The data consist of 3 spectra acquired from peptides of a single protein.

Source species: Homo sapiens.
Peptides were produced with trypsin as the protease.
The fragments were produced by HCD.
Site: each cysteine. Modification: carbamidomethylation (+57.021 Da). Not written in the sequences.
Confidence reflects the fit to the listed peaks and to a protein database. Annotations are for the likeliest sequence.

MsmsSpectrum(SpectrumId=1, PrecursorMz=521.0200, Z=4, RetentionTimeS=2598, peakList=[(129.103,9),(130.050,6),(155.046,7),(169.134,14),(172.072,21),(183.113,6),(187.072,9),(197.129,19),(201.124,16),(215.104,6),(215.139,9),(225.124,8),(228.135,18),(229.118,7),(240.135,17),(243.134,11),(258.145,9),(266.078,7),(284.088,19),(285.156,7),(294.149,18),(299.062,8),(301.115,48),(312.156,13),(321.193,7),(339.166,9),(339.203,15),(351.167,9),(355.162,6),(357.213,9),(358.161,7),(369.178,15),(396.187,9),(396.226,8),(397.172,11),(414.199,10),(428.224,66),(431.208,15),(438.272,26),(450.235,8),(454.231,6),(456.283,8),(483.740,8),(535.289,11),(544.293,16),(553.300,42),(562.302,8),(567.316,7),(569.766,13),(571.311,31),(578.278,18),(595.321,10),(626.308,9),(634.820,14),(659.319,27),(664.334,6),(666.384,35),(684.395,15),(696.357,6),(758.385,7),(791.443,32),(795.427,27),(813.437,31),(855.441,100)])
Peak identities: 294.149: y2 | 431.208: y3 | 544.293: y4 | 659.319: y5 | 758.385: y6 | 855.441: y7 | 428.224: y7 2+ | 578.278: y10 2+ | 634.820: y11 2+ | 258.145: b2 | 357.213: b3 | 456.283: b4 | 571.311: b5 | 684.395: b6 | 813.437: b7 | 129.103: y1-H2O | 595.321: y5-CH4SO | 791.443: y7-CH4SO | 396.226: y7-CH4SO 2+ | 483.740: y8-H2O 2+ | 569.766: y10-NH3 2+ | 626.308: y11-NH3 2+ | 240.135: b2-H2O | 339.203: b3-H2O | 438.272: b4-H2O | 553.300: b5-H2O | 666.384: b6-H2O | 795.427: b7-H2O | 169.134: internal PV-CO | 172.072: internal NG | 187.072: internal GE | 197.129: internal PV | 201.124: internal DI-CO | 215.104: internal VD | 215.139: internal IE-CO | 225.124: internal IE-H2O | 228.135: internal LN | 229.118: internal DI | 243.134: internal IE | 285.156: internal LNG | 301.115: internal NGE | 312.156: internal PVD | 358.161: internal DIE | 414.199: internal ELNG | 562.302: internal PVDLH
Peptide: EKVVDIELNGEPVDLHM[Oxidation]K (confidence 99%)

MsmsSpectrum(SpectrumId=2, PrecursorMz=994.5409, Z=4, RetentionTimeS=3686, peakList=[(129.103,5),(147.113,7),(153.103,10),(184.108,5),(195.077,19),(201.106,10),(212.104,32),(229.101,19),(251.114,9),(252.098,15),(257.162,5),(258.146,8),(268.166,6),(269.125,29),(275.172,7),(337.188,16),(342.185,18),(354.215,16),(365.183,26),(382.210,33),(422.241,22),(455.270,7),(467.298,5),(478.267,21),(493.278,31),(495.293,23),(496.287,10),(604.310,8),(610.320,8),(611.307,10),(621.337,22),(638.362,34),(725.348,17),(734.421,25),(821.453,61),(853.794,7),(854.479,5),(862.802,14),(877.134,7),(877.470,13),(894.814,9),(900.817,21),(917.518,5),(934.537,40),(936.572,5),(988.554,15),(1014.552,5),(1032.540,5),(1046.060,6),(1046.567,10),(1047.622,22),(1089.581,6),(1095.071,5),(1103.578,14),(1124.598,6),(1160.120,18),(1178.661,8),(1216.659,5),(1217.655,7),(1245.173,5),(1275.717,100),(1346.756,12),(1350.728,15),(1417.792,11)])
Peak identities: 147.113: y1 | 275.172: y2 | 422.241: y3 | 493.278: y4 | 621.337: y5 | 734.421: y6 | 821.453: y7 | 934.537: y8 | 1047.622: y9 | 1178.661: y10 | 1275.717: y11 | 638.362: y11 2+ | 1346.756: y12 | 1417.792: y13 | 212.104: b2 | 269.125: b3 | 382.210: b4 | 495.293: b5 | 610.320: b6 | 725.348: b7 | 877.134: b24 3+ | 1350.728: b25 2+ | 900.817: b25 3+ | 129.103: y1-H2O | 257.162: y2-H2O | 258.146: y2-NH3 | 604.310: y5-NH3 | 917.518: y8-NH3 | 195.077: b2-NH3 | 251.114: b3-H2O | 252.098: b3-NH3 | 365.183: b4-NH3 | 478.267: b5-NH3 | 184.108: a2 | 354.215: a4 | 467.298: a5 | 201.106: internal PM-CO | 229.101: internal PM | 268.166: internal PGL | 342.185: internal PMI | 455.270: internal PMIL | 611.307: internal PGLLDD | 877.470: b24 3+ M+1
Peptide: NPGLLDDPNLVVKINGKHYNWAVAAPMILSLQAFQK (confidence 99%)

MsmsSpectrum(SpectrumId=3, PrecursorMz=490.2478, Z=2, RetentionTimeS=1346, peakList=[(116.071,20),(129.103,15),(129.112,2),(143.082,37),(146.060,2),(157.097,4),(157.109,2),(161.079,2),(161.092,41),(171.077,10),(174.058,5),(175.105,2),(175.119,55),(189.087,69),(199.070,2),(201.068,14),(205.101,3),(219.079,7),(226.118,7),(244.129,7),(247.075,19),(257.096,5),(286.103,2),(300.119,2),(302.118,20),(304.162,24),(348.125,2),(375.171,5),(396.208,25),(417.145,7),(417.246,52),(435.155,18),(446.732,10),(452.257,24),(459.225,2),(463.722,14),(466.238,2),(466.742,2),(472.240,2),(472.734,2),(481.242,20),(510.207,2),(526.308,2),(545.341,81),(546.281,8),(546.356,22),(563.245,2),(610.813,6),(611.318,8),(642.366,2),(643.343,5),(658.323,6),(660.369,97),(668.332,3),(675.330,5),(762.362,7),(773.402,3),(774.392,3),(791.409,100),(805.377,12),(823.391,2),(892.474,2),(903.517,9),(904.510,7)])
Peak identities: 175.119: y1 | 304.162: y2 | 417.246: y3 | 545.341: y4 | 660.369: y5 | 791.409: y6 | 396.208: y6 2+ | 446.732: y7 2+ | 189.087: b2 | 435.155: b4 | 563.245: b5 | 805.377: b7 | 157.109: y1-H2O | 643.343: y5-NH3 | 773.402: y6-H2O | 171.077: b2-H2O | 302.118: b3-H2O | 417.145: b4-H2O | 658.323: b6-H2O | 161.092: a2 | 481.242: precursor-H2O 2+ | 219.079: internal MD-CO | 244.129: internal DK | 247.075: internal MD | 348.125: internal TMD | 375.171: internal MDK
Peptide: STMDKLER (confidence 99%)

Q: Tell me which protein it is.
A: Phosphatidate phosphatase LPIN3 (LPIN3, Q9BQK8).

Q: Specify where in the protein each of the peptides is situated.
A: EKVVDIELNGEPVDLHMK (62-79), NPGLLDDPNLVVKINGKHYNWAVAAPMILSLQAFQK (470-505), STMDKLER (510-517).

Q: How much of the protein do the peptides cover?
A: 62 of its 851 residues (7%).